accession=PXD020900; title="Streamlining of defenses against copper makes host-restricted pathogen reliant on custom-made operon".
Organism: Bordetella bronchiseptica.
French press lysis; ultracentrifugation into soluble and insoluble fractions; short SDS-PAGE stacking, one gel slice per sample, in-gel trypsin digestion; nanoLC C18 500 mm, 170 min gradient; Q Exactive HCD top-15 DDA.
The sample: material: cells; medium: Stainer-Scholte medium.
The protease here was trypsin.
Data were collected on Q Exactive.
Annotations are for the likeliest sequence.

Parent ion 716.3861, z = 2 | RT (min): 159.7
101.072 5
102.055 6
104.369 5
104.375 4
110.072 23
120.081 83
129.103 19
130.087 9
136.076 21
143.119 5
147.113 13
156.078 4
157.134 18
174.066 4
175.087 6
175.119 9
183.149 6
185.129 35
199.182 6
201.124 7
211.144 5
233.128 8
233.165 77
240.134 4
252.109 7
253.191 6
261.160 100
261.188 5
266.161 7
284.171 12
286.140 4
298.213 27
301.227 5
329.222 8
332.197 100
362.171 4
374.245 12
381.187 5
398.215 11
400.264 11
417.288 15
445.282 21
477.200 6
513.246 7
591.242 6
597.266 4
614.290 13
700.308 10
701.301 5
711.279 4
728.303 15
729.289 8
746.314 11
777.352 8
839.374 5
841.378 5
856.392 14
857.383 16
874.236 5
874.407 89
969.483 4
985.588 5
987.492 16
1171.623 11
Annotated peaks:
ion	m/z
y1	147.11
y2	284.17
y3	398.22
y4	513.25
y5	614.29
y6	777.35
y7	874.41
y8	987.49
y10	1171.62
b2	261.16
b3	332.20
b4	445.28
y1-H2O	129.10
y1-NH3	130.09
y2-H2O	266.16
y3-NH3	381.19
y5-NH3	597.27
y7-H2O	856.39
y7-NH3	857.38
y8-H2O	969.48
a2	233.17
a4	417.29
internal LA-CO	157.13
internal LP-CO	183.15
internal LA	185.13
internal LP	211.14
internal NH	252.11
internal LAL	298.21
internal PYT	362.17
internal PYTD	477.20
internal PYTDN	591.24
internal PYTDNH	728.30
imm H	110.07
imm F	120.08
imm Y	136.08
Best match: FLALLPYTDNHK
Reliability: high
Mods: none; Monoisotopic mass: 1430.7558 Da; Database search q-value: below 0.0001; Source protein: Small ribosomal subunit protein bS18 (rpsR, Q7WL33); Protein positions: 79-90; Protein's organism: Bordetella bronchiseptica